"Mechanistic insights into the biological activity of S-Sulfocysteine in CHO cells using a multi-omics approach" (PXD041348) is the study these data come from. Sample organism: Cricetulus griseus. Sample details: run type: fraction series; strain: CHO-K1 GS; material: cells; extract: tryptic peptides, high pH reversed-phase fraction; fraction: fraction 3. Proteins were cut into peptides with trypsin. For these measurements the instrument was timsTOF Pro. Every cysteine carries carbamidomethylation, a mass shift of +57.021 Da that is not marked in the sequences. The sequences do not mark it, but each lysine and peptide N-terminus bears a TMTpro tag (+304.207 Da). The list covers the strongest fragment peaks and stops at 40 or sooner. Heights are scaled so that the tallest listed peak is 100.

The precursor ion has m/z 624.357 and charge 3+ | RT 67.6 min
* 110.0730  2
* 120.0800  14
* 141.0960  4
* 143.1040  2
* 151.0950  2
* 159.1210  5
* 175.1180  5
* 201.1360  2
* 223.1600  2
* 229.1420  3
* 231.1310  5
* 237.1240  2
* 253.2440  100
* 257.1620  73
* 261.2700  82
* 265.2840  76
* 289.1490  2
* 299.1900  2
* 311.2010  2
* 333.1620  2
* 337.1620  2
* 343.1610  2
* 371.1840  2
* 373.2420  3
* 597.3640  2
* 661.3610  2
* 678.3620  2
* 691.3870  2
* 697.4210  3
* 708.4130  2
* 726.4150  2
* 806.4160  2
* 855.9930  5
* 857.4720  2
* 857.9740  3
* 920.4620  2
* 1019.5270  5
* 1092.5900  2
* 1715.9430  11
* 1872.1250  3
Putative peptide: KDVNQQEFVR
Confidence: 0.99
Other candidates: none close
Modified residues: only the fixed ones; Formula: C70[13C]14H137N19[15N]4O24; Calculated mass: 1870.0558 Da; Share of listed intensity explained: 24%; Bond coverage: 5 of 9; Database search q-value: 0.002
Marked peaks: 120.0800 is imm(F), 175.1180 is y1, 257.1620 is y2-NH3, 597.3640 is b5 2+, 678.3620 is y5, 806.4160 is y6, 920.4620 is y7, 1019.5270 is y8